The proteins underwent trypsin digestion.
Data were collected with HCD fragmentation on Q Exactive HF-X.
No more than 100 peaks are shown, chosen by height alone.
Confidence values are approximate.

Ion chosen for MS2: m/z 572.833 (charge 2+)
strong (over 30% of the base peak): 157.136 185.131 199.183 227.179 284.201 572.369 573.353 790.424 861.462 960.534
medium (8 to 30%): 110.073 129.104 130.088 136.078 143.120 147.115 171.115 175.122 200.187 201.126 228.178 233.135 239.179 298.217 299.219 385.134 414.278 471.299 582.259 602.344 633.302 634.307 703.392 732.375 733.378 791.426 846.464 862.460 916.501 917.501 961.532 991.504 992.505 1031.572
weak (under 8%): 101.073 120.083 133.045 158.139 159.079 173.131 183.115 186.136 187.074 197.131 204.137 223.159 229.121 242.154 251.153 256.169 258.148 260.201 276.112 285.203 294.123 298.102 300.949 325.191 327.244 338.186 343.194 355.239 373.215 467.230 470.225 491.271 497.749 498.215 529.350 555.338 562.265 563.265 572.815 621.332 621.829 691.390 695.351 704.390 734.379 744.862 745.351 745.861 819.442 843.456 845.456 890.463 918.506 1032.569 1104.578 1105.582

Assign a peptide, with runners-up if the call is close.
#1 LAVASTMGPGLK, very strong, 99%

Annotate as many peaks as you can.
129.104 y1-H2O | 130.088 y1-NH3 | 143.120 internal AV-CO | 147.115 y1 | 157.136 a2 | 158.139 a2 13C | 159.079 internal AS | 171.115 internal AV | 185.131 b2 | 186.136 b2 13C | 242.154 internal AVA | 258.148 internal VAS | 260.201 y2 | 284.201 b3 | 285.203 b3 13C | 325.191 internal GPGL | 327.244 a4 | 343.194 y7-H2O++ | 355.239 b4 | 414.278 y4 | 471.299 y5 | 602.344 y6 | 703.392 y7 | 704.390 y7 13C | 790.424 y8 | 791.426 y8 13C | 843.456 y9-H2O | 861.462 y9 | 862.460 y9 13C | 960.534 y10 | 961.532 y10 13C | 1031.572 y11 | 1032.569 y11 13C

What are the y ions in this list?
y1, y2, y4, y5, y6, y7, y8, y9, y10 and y11.

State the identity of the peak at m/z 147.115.
m/z 147.115 corresponds to y1, i.e. the last residue (K), charge 1+.

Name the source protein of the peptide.
Large ribosomal subunit protein uL1 (rplA, A0A1D2KCY2, Brochothrix thermosphacta), residues 212 to 223.